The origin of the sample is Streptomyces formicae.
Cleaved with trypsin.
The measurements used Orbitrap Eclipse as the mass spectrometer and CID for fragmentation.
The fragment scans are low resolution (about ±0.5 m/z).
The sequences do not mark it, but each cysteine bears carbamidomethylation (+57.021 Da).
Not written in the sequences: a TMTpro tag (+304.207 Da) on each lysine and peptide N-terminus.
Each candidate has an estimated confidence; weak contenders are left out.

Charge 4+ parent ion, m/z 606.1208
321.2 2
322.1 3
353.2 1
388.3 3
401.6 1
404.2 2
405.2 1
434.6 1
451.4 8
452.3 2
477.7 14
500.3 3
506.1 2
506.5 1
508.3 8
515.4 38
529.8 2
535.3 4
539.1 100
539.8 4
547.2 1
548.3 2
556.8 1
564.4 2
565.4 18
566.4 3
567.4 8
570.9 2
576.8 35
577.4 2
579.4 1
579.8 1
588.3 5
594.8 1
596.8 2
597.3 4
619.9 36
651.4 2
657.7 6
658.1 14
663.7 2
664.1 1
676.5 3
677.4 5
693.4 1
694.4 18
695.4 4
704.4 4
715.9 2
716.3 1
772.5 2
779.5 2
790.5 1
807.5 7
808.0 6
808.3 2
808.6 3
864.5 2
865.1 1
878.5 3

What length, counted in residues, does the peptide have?
A total of 14 residues.

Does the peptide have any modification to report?
No.

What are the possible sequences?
{"KLSAGHVELAIENK": 0.99}

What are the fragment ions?
451.4: y1, 565.4: y2, 694.4: y3, 807.5: y4, 878.5: y5, 715.9: b8²⁺, 477.7: b8³⁺, 515.4: b9³⁺, 808.0: b10²⁺, 539.1: b10³⁺, 576.8: b11³⁺, 619.9: b12³⁺, 658.1: b13³⁺, 676.5: y3-H2O, 677.4: y3-NH3, 452.3: y1 13C, 566.4: y2 13C, 695.4: y3 13C